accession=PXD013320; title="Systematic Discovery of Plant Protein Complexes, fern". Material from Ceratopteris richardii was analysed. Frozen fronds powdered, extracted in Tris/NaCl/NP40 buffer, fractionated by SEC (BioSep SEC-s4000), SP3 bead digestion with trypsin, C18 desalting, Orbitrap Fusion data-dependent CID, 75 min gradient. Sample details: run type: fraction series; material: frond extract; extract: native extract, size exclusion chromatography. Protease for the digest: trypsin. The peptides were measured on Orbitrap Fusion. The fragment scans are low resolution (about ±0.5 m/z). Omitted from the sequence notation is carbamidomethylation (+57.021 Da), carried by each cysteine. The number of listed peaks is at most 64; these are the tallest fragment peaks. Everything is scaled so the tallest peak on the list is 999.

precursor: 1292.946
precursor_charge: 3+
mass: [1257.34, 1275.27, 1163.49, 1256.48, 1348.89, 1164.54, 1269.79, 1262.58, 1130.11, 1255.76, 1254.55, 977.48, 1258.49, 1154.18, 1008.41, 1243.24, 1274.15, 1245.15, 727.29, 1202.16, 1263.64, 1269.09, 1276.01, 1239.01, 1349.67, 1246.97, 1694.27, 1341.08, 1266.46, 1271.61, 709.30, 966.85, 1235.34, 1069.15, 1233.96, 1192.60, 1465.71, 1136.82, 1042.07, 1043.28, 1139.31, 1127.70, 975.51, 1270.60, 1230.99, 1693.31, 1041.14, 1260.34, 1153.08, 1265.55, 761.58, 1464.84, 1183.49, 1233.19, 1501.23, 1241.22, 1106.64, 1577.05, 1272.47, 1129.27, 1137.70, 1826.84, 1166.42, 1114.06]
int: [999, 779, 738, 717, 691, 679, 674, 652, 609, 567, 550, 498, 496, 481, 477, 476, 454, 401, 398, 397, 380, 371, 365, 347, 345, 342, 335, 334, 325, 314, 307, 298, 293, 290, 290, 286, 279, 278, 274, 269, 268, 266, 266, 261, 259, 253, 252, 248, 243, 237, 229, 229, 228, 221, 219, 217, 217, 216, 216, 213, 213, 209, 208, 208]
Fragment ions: b7-H2O (709.30) | b7 (727.29) | y7 (761.58) | b21-H2O++ (975.51) | y9 (977.48) | b24++ (1114.06) | y10 (1163.49) | y10 isotope (1164.54) | b26++ (1257.34) | y11 (1262.58) | y11 isotope (1263.64) | y13 (1464.84) | b30++ (1501.23) | y34-H2O++ (1693.31) | b34++ (1694.27)
Peptide call: M[+15.9949]TPQPGVPAEEAGAAVAAESSTGTWTTVWTDGLTSLDR
Reliability: 60%
Next best: none
Neutral mass: 3875.816 Da